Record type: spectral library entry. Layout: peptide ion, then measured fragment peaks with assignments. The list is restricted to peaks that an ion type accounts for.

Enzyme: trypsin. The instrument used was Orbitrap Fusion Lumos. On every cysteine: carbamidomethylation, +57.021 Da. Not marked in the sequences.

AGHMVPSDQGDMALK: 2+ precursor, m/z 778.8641
101.071 8 a2
110.071 21 imm(H)
129.102 16 y1-H2O
130.086 7 y1-NH3
147.113 28 y1
248.114 8 b3-H2O
260.197 6 y2
266.124 82 b3
369.170 24 a4
397.164 66 b4
428.179 5 internal-PSDQ
462.273 12 y4
468.238 15 a5
496.233 42 b5
600.225 18 internal-PSDQGD
745.352 6 y7-NH3
877.411 6 y8
964.437 5 y9
1061.490 100 y10
1095.448 5 b11
1160.560 18 y11
1291.609 5 y12
How sure: 99%

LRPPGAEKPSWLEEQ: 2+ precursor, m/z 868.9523
130.049 9 y1-NH3
147.076 22 y1
159.092 25 imm(W)
185.091 5 internal-PS
243.134 7 internal-LE
253.165 100 b2-NH3
258.108 24 y2-H2O
270.192 57 b2
274.118 4 internal-SW
276.118 5 y2
353.161 13 internal-PSW-H2O
371.171 22 internal-PSW
387.150 6 y3-H2O
452.214 6 internal-PPGAE
484.256 7 internal-PSWL
580.310 25 internal-PPGAEK
592.351 8 b6
610.338 5 b11++
693.399 12 a7
721.396 46 b7
722.889 4 b13-NH3++
849.490 82 b8
888.407 11 y7
946.549 5 b9
1015.577 7 b10-H2O
1016.544 7 b10-NH3
1191.665 46 a11
1219.661 17 b11
1304.743 53 a12
1314.722 8 b12-H2O
1332.743 13 b12
1433.777 5 a13
1461.787 17 b13
1467.719 6 y13
1468.711 9 y13 isotope
1572.815 9 b14-H2O
1590.821 22 b14
1736.892 76 precursor
How sure: 99%